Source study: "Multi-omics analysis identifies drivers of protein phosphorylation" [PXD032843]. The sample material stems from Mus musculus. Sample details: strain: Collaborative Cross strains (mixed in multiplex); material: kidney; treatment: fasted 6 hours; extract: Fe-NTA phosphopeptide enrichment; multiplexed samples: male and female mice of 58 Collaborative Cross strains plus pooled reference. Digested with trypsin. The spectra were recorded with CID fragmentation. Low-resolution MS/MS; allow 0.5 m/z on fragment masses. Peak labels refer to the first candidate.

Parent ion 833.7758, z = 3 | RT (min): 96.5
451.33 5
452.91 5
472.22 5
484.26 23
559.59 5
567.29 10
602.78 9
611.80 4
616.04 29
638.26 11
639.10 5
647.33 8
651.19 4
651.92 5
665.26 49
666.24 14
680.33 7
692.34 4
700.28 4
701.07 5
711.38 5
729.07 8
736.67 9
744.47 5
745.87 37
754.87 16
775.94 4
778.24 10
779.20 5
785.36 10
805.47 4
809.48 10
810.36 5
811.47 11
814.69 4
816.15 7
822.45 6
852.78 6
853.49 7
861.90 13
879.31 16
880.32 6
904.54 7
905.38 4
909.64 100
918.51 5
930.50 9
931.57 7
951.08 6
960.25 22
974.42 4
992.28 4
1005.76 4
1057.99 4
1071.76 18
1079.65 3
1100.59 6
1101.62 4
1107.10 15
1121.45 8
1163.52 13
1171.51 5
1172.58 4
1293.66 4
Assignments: y4 at 472.22; y7 +GSQ at 744.47; y9 +EG at 930.50; y11 +GL at 1100.59; y12 +A at 1171.51; y15++ +GS[+79.9663]I at 754.87; b5 at 692.34; b11++ at 665.26; b13++ +AG at 729.07; b14++ +L at 785.36; b22++ at 1163.52; y15-H2O++ at 745.87; b11-H3PO4++ at 616.04; b14-H3PO4++ at 736.67; y9 13C at 931.57; y11 13C at 1101.62; y12 13C at 1172.58
Assignment: [+304.2071]-AGSATVLSGS[+79.9663]IAGLEGGSQLALR
Certainty: 70%
Other contenders: [+304.2071]-AGSATVLS[+79.9663]GSIAGLEGGSQLALR, probability 20%
From protein: Unconventional myosin-XVIIIa (Myo18a, Q9JMH9)